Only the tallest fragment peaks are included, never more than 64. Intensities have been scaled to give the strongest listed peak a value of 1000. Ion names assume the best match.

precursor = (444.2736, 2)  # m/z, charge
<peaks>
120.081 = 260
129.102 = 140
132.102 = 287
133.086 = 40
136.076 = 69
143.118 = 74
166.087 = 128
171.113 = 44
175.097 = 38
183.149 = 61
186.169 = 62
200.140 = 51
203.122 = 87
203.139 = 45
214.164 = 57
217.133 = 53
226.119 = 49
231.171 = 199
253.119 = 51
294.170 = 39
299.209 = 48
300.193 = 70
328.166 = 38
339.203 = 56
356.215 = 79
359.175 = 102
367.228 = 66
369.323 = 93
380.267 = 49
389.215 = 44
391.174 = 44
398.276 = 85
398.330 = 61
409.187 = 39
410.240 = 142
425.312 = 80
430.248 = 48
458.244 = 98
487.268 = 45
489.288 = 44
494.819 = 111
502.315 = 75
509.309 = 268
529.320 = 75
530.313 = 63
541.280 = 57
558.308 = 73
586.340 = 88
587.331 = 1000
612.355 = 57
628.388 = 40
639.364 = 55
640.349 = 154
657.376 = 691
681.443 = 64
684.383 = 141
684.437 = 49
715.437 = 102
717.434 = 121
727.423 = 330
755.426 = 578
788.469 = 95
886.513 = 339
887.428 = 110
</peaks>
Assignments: 132.102 y1+ | 143.118 a2+ | 171.113 b2+ | 231.171 y2+ | 299.209 b3+ | 359.175 internal VMQ | 380.267 b4-H2O+ | 398.276 b4+ | 430.248 internal AKVM | 458.244 internal VMQV | 487.268 internal KVMQ | 529.320 b5+ | 639.364 b6-H2O+ | 640.349 b6-NH3+ | 657.376 b6+ | 717.434 y6+ | 788.469 y7+
ID: VAKVMQVL (prob. 0.99)
Mods: none
Explained intensity: 29%
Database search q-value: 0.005
Protein match: Staphylococcal nuclease domain-containing protein 1 (SND1, Q7KZF4)
Position in protein: 344-351
Protein's organism: Homo sapiens
Precursor neutral mass: 886.533 Da
Residues the ladder does not order: none

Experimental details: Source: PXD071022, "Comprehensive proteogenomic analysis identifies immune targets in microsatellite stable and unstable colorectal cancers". The sample was prepared from Homo sapiens. Recorded for this sample: material: primary tumor tissue (colon); clinical group: colorectal adenocarcinoma; extract: HLA class I peptides (W6/32 immunoprecipitation). No protease was added before measurement. The instrument used was Orbitrap Ascend.